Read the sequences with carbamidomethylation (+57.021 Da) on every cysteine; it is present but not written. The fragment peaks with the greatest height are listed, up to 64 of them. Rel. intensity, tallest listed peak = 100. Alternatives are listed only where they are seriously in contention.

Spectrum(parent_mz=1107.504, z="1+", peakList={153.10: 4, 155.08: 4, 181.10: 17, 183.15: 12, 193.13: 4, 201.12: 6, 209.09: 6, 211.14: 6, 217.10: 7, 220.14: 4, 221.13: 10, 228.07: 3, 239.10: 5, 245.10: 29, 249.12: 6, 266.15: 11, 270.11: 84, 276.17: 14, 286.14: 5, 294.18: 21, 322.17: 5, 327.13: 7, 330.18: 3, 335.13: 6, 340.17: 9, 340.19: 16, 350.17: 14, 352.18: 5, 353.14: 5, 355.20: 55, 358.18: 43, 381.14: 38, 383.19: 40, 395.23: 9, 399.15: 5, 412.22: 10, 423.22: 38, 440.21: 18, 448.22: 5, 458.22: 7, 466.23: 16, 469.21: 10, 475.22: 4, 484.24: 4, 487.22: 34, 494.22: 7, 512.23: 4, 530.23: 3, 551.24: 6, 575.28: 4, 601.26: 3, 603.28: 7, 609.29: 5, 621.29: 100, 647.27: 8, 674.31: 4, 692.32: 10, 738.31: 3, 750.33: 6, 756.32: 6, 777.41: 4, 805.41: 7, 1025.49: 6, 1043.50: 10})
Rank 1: M(ox)PIEPGDIGY
How sure: confident
PTMs: oxidation on M1; Elemental formula: C49H74N10O17S; Monoisotopic mass: 1106.4954 Da; Measured neutral mass: 1106.497 Da; Residues the ladder does not order: M1-P2, P5-D7, G9-Y10
Assigned peaks: b2-CH4SO 181.10, a2 217.10, y2 239.10, b2 245.10, internal PGD 270.11, internal GDI 286.14, b3-CH4SO 294.18, internal PIE-H2O 322.17, a3 330.18, internal PIE 340.19, y3 352.18, b3 358.18, internal PGDI 383.19, internal EPGD 399.15, b4-CH4SO 423.22, internal PGDIG 440.21, b4 487.22, y6-H2O 603.28, internal PIEPGD 609.29, y6 621.29, b7-CH4SO 692.32, b7-H2O 738.31, y7 750.33, b7 756.32, b8-CH4SO 805.41, prec-CH4SO 1043.50

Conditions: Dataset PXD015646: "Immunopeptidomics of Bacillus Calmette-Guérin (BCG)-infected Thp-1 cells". Recorded for this sample: organism: Homo sapiens infected with Mycobacterium bovis BCG; strain: THP-1; material: macrophage-like cells (PMA-differentiated); treatment: infection with BCG-GFP; extract: HLA class I-bound peptides (W6/32 immunoprecipitation); fraction: pooled even HPLC fractions. A protease was not used on the sample before the peptides were measured. These spectra were measured on Orbitrap Fusion Lumos.